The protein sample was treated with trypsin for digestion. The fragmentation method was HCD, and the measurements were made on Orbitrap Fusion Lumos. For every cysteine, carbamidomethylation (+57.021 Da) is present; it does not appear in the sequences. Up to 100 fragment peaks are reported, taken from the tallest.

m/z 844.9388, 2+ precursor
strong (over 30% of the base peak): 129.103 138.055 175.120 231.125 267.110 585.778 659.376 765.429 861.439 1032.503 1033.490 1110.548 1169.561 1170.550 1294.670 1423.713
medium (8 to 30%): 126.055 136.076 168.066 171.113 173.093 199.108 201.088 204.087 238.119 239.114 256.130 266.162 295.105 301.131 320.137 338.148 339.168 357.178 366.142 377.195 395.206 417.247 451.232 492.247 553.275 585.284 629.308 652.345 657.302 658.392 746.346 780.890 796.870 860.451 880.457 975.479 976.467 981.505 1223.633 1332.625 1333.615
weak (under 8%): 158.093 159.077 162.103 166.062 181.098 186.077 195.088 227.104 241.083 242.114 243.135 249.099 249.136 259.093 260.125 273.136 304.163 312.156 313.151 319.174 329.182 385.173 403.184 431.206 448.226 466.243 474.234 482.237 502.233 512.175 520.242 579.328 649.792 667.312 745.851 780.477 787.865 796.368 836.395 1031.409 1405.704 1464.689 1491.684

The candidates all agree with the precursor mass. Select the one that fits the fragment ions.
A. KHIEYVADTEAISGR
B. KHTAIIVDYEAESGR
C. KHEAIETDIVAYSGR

Which one? C, KHEAIETDIVAYSGR.

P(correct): 0.99
Marked peaks: 1423.713 is y13 | 175.120 is y1 | 1294.670 is y12 | 1110.548 is y10 | 765.429 is y7 | 981.505 is y9 | 1223.633 is y11 | 266.162 is b2 | 136.076 is imm. Y | 377.195 is b3-H2O | 780.890 is y14^2 | 338.148 is int(HEA) | 320.137 is int(HEA-H2O) | 553.275 is y5 | 880.457 is y8 | 395.206 is b3 | 652.345 is y6 | 451.232 is int(HEAI) | 1405.704 is y13-H2O | 249.136 is b2-NH3 | 466.243 is b4 | 579.328 is b5 | 158.093 is y1-NH3 | 482.237 is y4 | 319.174 is y3